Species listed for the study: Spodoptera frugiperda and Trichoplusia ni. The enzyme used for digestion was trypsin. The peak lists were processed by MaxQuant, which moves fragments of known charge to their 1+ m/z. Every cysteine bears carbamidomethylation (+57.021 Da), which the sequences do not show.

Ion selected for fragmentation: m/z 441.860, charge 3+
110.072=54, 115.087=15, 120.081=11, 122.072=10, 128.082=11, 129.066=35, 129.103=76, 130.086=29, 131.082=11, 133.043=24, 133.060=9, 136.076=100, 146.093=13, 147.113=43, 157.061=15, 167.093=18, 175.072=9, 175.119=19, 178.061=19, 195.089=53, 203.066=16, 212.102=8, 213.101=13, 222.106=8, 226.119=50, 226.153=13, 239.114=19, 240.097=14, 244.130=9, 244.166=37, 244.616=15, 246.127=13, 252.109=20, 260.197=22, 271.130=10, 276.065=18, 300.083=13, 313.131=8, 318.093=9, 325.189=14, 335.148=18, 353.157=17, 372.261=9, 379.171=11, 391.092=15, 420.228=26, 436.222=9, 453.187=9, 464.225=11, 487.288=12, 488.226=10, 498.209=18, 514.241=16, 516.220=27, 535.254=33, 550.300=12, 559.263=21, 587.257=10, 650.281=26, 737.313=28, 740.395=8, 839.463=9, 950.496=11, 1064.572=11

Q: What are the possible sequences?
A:
  GHGTYASDDCLK, 99%

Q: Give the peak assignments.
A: 147.113 (y1), 260.197 (y2), 420.228 (y3), 535.254 (y4), 650.281 (y5), 737.313 (y6), 195.089 (b2), 252.109 (b3), 353.157 (b4), 516.220 (b5), 587.257 (b6), 129.103 (y1-H2O), 130.086 (y1-NH3), 335.148 (b4-H2O), 498.209 (b5-H2O), 167.093 (a2), 488.226 (a5), 559.263 (a6), 175.072 (SD-CO internal), 203.066 (SD internal), 276.065 (DC internal), 300.083 (SDD-H2O internal), 318.093 (SDD internal), 391.092 (DDC internal), 110.072 (immonium H), 133.043 (immonium C(cam)), 136.076 (immonium Y)

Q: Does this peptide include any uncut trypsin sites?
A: The peptide contains none.